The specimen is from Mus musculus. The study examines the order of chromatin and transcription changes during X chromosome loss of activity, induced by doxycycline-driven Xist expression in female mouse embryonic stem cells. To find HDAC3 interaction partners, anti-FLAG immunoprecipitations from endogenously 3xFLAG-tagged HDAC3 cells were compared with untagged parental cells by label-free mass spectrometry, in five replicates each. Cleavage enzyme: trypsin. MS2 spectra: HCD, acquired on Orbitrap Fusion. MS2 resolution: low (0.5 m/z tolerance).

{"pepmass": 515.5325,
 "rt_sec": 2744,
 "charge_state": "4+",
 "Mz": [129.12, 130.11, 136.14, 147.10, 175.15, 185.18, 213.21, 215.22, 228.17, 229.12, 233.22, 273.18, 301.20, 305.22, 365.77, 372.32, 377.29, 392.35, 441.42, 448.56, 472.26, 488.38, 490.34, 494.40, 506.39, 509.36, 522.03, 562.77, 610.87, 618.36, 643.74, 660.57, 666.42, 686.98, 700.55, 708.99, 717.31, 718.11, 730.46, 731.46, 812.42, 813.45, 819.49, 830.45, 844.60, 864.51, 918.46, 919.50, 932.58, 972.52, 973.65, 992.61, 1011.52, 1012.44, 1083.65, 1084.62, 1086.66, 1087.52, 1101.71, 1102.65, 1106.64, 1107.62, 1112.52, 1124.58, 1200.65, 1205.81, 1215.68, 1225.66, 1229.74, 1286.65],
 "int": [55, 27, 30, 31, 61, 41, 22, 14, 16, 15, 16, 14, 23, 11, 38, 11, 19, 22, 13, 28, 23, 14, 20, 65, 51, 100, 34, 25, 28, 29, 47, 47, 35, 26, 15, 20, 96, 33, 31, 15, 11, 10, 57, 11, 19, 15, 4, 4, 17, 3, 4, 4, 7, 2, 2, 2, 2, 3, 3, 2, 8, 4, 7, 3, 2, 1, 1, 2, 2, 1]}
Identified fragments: y1-H2O (129.12); Imm-Y (136.14); y1 (147.10); a2 (273.18); b2 (301.20); b3 (372.32); y3 (377.29); y11^3 (448.56); y4-H2O (472.26); y4 (490.34); y5 (618.36); b6 (717.31); b6 isotope (718.11); b7-H2O (812.42); b7 (830.45); y7 or y14^2 (844.60); y8 (972.52); y9-NH3 (1084.62); b9 (1087.52); y9 (1101.71); y9 isotope (1102.65); b10 (1215.68); y10 (1229.74)
Match: HYASEEIKEKLLQLTEK
Match confidence: 0.99
Close rivals: none
PTMs: none
Elemental formula: C92H151N23O30
Share of listed intensity explained: 32%
Bond coverage: 11 of 16
From protein: Spectrin beta chain, non-erythrocytic 1 (Sptbn1, Q62261)
Taxon: Mus musculus
Observed mass: 2058.101 Da